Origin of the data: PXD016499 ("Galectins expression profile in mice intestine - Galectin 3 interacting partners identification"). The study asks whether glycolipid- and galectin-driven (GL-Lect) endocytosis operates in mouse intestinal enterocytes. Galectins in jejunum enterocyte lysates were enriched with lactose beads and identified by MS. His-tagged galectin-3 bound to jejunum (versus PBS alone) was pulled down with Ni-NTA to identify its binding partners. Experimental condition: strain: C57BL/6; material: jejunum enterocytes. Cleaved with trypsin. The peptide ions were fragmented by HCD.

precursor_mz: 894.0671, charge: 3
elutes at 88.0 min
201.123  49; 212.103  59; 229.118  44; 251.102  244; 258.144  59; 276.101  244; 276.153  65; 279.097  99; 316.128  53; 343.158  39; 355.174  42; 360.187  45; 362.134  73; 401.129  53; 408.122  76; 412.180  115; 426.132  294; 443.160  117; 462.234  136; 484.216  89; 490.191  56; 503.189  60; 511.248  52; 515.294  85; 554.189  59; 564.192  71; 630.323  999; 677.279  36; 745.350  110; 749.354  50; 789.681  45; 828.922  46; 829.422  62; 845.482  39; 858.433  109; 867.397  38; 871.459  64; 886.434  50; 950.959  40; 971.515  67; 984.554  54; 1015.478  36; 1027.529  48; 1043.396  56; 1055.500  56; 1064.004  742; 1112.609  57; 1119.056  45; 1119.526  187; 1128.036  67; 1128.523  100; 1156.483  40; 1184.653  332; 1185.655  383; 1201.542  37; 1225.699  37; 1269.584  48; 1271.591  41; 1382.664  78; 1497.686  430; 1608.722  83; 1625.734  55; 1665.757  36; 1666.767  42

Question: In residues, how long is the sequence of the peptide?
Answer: Peptide length = 21 residues.

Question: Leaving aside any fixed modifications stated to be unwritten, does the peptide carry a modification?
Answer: Yep: oxidation on M3.

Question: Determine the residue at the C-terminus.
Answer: Residue: lysine (K).

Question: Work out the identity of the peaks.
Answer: y2 +EK at 276.153, y3 +W at 462.234, y5 +PA at 630.323, y6 +D at 745.350, y7 +L at 858.433, y8 +L at 971.515, y13²⁺ at 828.922, y14²⁺ +D at 886.434, y15²⁺ +E at 950.959, y16²⁺ +E at 1015.478, y17²⁺ +P at 1064.004, y18²⁺ +Q at 1128.036, y19²⁺ +M(ox) at 1201.542, b2 +DY at 279.097, b3 +M(ox) at 426.132, b4 +Q at 554.189, y2-H2O at 258.144, y18-NH3²⁺ at 1119.526, b3-CH4SO at 362.134, b3-H2O at 408.122, b4-CH4SO at 490.191, a2 at 251.102, int(DL-CO) at 201.123, int(DL) at 229.118, int(M(ox)Q) at 276.101, int(WE) at 316.128, int(PAW) at 355.174, int(PAWE) at 484.216, y13²⁺+i at 829.422

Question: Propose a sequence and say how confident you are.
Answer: DYM(ox)QPEEDWDRDLLLDPAWEK (prob. 0.99)

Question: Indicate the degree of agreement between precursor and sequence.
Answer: Error in ppm: -0.2 (calculated m/z 894.0672).